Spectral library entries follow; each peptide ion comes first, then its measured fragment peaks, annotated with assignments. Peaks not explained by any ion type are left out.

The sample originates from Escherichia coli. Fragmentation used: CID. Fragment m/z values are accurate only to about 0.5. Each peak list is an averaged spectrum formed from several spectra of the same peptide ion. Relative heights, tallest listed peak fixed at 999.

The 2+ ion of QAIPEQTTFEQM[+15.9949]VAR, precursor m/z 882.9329
{295.30, 19} b3-H2O,{313.30, 79} b3,{620.30, 48} y5,{718.10, 154} y12-H2O^2+,{727.00, 999} y12^2+,
{749.40, 73} y6,{751.40, 39} b7-NH3,{783.60, 196} y13^2+,{896.50, 72} y7,{897.40, 25} y7 13C,
{997.50, 108} y8,{1098.50, 106} y9,{1099.50, 53} y9 13C,{1226.50, 60} y10,{1227.50, 38} y10 13C,
{1452.60, 486} y12,{1453.60, 345} y12 13C
Conf.: very strong

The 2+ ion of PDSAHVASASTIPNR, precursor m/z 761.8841
{386.30, 702} y3,{387.20, 114} y3 13C,{499.30, 140} y4,{508.30, 253} b5,{577.10, 132} y11^2+,
{579.30, 94} a6,{589.30, 80} b6-H2O,{607.30, 594} b6,{608.30, 150} b6 13C,{647.00, 72} y13-H2O^2+,
{656.10, 366} y13^2+,{678.30, 251} b7,{687.40, 243} y6,{688.40, 72} y6 13C,{752.80, 370} precursor-H2O^2+,
{836.30, 144} b9,{845.50, 371} y8,{846.50, 133} y8 13C,{916.50, 999} y9,{917.50, 393} y9 13C,
{1015.50, 365} y10,{1016.60, 151} y10 13C,{1024.40, 80} b11,{1119.50, 235} b12-H2O,{1120.50, 105} b12-H2O 13C,
{1137.50, 599} b12,{1138.50, 275} b12 13C,{1152.50, 144} y11
Conf.: very strong